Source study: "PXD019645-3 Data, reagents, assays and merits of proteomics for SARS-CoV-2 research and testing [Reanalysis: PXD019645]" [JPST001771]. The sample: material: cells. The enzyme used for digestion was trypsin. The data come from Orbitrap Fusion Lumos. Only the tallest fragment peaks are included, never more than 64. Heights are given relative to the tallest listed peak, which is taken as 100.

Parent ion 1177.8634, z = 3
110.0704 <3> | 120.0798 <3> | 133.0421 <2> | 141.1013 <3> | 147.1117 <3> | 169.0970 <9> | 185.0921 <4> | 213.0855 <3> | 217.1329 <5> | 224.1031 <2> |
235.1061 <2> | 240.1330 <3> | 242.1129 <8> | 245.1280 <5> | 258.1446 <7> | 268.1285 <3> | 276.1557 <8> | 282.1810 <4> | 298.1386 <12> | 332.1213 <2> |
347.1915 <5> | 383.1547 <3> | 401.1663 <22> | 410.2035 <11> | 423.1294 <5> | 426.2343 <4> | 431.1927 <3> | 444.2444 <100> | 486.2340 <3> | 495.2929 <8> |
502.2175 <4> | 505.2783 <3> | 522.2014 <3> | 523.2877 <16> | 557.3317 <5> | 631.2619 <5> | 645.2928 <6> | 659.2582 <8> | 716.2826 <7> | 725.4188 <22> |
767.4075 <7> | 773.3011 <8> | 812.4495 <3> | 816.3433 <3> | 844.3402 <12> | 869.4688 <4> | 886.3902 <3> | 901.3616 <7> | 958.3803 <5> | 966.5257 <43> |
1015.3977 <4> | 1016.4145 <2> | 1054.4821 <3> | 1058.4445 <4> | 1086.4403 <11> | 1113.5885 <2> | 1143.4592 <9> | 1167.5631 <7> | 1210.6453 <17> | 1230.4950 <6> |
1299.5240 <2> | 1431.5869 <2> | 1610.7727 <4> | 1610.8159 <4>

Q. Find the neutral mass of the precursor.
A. Using (m/z − 1.00728) × 3, the mass is 3530.568 Da.

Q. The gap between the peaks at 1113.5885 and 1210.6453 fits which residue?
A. Delta = 97.0568; match: proline (P) (residue mass 97.0528).

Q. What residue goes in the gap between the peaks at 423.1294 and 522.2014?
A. The match is valine (V): gap 99.0720, residue mass 99.0684.

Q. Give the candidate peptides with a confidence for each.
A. DFC[Carbamidomethyl]VHGGAGGGAGSSGGSSSQTPSTDPFPGSPAIPAEK (99%)

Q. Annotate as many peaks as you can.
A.
ion	m/z
y1	147.1117
y2	276.1557
y3	347.1915
y4	444.2444
y5	557.3317
y7	725.4188
y8	812.4495
y9	869.4688
y10	966.5257
y11	1113.5885
y12	1210.6453
y16	1610.8159
b3	423.1294
b4	522.2014
b5	659.2582
b6	716.2826
b7	773.3011
b8	844.3402
b9	901.3616
b10	958.3803
b11	1015.3977
b12	1086.4403
b13	1143.4592
b14	1230.4950
y2-H2O	258.1446
y4-H2O	426.2343
b15-H2O	1299.5240
a2	235.1061
a5	631.2619
a8	816.3433
a12	1058.4445
int. PA-CO	141.1013
int. PA	169.0970
int. PS	185.0921
int. DP	213.0855
int. PF-CO	217.1329
int. PGS-H2O	224.1031
int. PGS	242.1129
int. PF	245.1280
int. PAI	282.1810
int. PAE	298.1386
int. PSTD	401.1663
int. PGSPA	410.2035
int. PFPGS	486.2340
int. PGSPAI	523.2877
H immonium	110.0704
F immonium	120.0798
C(cam) immonium	133.0421

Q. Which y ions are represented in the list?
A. y1, y2, y3, y4, y5, y7, y8, y9, y10, y11, y12 and y16.

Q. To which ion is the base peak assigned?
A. The signal at m/z 444.2444 corresponds to y4, namely the last 4 residues (PAEK), charge 1+.